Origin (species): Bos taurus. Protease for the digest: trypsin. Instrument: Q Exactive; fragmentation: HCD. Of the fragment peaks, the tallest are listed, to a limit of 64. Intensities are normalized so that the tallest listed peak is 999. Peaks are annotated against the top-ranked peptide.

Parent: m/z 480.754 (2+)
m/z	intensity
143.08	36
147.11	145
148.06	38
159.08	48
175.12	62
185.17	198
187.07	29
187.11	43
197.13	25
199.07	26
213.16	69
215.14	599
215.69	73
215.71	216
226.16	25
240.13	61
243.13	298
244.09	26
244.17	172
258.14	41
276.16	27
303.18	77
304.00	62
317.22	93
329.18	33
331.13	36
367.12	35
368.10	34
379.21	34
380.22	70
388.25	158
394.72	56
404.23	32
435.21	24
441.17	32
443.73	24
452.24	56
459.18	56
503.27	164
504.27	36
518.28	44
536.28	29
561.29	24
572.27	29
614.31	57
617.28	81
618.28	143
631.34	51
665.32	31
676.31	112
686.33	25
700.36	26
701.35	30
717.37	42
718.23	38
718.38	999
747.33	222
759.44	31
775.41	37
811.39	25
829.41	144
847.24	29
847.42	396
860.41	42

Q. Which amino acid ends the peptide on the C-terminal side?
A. Lysine, i.e. K.

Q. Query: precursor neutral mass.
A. 959.493 Da; that is (m/z − 1.00728) times 2.

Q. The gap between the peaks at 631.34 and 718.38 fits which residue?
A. The spacing of 87.04 matches serine (S), whose residue mass is 87.03.

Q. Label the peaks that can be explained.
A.
| m/z | ion |
|---|---|
| 147.11 | y1 +K |
| 317.22 | y3 +GI |
| 388.25 | y4 +A |
| 631.34 | y6 +QD |
| 718.38 | y7 +S |
| 847.42 | y8 +E |
| 243.13 | b2 +IE |
| 614.31 | y6-NH3 |
| 700.36 | y7-H2O |
| 701.35 | y7-NH3 |
| 829.41 | y8-H2O |
| 215.14 | a2 |
| 159.08 | int(DA-CO) |
| 187.07 | int(DA) |
| 244.09 | int(QD) |
| 331.13 | int(SQD) |

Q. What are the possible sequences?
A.
1) IESQDAGIK, confident

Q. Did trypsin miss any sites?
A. It has none.

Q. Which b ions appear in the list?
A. b2.

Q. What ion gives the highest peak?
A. m/z 718.38 corresponds to y7, i.e. the last 7 residues (SQDAGIK), charge 1+.

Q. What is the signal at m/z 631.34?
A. At m/z 631.34 the ion is y6, which denotes the last 6 residues (QDAGIK), charge 1+.